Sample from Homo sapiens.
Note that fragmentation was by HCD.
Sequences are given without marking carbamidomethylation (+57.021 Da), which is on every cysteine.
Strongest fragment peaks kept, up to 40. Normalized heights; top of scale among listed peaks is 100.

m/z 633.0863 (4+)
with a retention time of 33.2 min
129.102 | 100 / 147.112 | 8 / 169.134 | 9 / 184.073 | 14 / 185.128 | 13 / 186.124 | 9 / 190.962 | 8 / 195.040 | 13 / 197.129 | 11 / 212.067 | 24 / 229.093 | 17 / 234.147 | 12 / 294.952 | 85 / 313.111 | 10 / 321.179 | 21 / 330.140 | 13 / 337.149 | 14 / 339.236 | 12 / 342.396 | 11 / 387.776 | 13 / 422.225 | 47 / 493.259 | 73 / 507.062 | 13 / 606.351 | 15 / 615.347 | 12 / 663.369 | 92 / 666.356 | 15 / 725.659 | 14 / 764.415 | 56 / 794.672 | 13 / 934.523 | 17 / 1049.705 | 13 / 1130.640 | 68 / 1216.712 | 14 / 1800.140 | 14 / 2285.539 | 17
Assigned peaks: y1-H2O (129.10) | y1 (147.11) | internal PV-CO (169.13) | internal LA (185.13) | internal GK (186.12) | internal PV (197.13) | b2-NH3 (212.07) | b2 (229.09) | y2 (234.15) | b3-NH3 (313.11) | y3 (321.18) | b3 (330.14) | y4 (422.23) | y5 (493.26) | y6 (606.35) | y7 (663.37) | y8 (764.42) | y10 (934.52) | y12 (1130.64)
Assignment: NNTGKPATSSANQKPVGLTGLATSSK (90%)
Formula: C105H181N33O39
Calculated mass: 2528.3194 Da
Mass error: -1.3 ppm
Explained intensity: 68%
From protein: Integrator complex subunit 12 (INTS12, Q96CB8)
Residues: 316-341
Measured neutral mass: 2528.316 Da
Order not shown by the fragments: G4-K14, P15-V16, G17-L18